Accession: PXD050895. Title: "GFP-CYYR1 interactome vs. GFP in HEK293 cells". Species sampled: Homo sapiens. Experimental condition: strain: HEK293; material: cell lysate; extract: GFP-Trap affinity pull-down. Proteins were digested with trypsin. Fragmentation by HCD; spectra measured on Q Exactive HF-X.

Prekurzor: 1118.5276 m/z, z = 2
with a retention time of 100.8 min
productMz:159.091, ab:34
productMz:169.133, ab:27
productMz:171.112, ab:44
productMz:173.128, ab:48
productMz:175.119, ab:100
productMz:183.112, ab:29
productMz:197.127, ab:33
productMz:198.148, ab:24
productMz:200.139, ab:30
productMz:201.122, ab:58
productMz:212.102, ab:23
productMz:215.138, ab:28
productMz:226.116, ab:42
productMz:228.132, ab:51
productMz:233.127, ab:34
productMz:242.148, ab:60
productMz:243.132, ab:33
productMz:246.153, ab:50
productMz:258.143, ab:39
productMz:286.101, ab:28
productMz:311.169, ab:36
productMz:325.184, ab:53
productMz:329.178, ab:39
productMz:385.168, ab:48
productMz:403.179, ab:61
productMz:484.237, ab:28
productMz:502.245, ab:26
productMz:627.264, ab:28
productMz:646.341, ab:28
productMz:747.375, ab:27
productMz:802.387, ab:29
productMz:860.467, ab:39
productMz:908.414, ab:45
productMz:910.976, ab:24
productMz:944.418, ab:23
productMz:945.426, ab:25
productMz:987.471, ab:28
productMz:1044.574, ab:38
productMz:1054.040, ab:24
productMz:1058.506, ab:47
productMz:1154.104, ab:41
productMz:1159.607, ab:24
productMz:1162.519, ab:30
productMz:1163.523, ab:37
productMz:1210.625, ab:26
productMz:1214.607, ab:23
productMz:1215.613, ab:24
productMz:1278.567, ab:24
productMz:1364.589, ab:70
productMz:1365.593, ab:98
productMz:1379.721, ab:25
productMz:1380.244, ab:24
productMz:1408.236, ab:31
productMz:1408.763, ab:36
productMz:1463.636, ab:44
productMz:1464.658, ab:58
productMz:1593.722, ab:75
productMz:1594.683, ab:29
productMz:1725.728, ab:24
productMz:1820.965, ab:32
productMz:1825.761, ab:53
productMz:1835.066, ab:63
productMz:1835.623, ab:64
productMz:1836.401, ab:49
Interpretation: VAIQTMEVSDFTSTVACFMR, fairly confident
PTMs: none
Monoisotopic mass: 2235.0374 Da
Error: +1.5 ppm
Bond coverage: 6 of 19
Protein match: Ubiquitin carboxyl-terminal hydrolase 24 (USP24, Q9UPU5)
Organism: Homo sapiens
Observed mass: 2235.041 Da
Stretches of unproven order: V1-A2, I3-E7, S9-D10, F11-V15, A16-M19
Assignments:
productMz:159.091, ab:34, id:none
productMz:169.133, ab:27, id:none
productMz:171.112, ab:44, id:b2
productMz:173.128, ab:48, id:none
productMz:175.119, ab:100, id:y1
productMz:183.112, ab:29, id:none
productMz:197.127, ab:33, id:none
productMz:198.148, ab:24, id:none
productMz:200.139, ab:30, id:none
productMz:201.122, ab:58, id:none
productMz:212.102, ab:23, id:none
productMz:215.138, ab:28, id:none
productMz:226.116, ab:42, id:none
productMz:228.132, ab:51, id:none
productMz:233.127, ab:34, id:none
productMz:242.148, ab:60, id:none
productMz:243.132, ab:33, id:none
productMz:246.153, ab:50, id:none
productMz:258.143, ab:39, id:none
productMz:286.101, ab:28, id:none
productMz:311.169, ab:36, id:none
productMz:325.184, ab:53, id:none
productMz:329.178, ab:39, id:none
productMz:385.168, ab:48, id:none
productMz:403.179, ab:61, id:none
productMz:484.237, ab:28, id:none
productMz:502.245, ab:26, id:none
productMz:627.264, ab:28, id:y5
productMz:646.341, ab:28, id:none
productMz:747.375, ab:27, id:none
productMz:802.387, ab:29, id:none
productMz:860.467, ab:39, id:none
productMz:908.414, ab:45, id:none
productMz:910.976, ab:24, id:none
productMz:944.418, ab:23, id:none
productMz:945.426, ab:25, id:none
productMz:987.471, ab:28, id:none
productMz:1044.574, ab:38, id:none
productMz:1054.040, ab:24, id:none
productMz:1058.506, ab:47, id:none
productMz:1154.104, ab:41, id:none
productMz:1159.607, ab:24, id:none
productMz:1162.519, ab:30, id:y10
productMz:1163.523, ab:37, id:y10 M+1
productMz:1210.625, ab:26, id:none
productMz:1214.607, ab:23, id:none
productMz:1215.613, ab:24, id:none
productMz:1278.567, ab:24, id:none
productMz:1364.589, ab:70, id:y12
productMz:1365.593, ab:98, id:y12 M+1
productMz:1379.721, ab:25, id:none
productMz:1380.244, ab:24, id:none
productMz:1408.236, ab:31, id:none
productMz:1408.763, ab:36, id:none
productMz:1463.636, ab:44, id:y13
productMz:1464.658, ab:58, id:none
productMz:1593.722, ab:75, id:none
productMz:1594.683, ab:29, id:none
productMz:1725.728, ab:24, id:none
productMz:1820.965, ab:32, id:none
productMz:1825.761, ab:53, id:none
productMz:1835.066, ab:63, id:none
productMz:1835.623, ab:64, id:none
productMz:1836.401, ab:49, id:none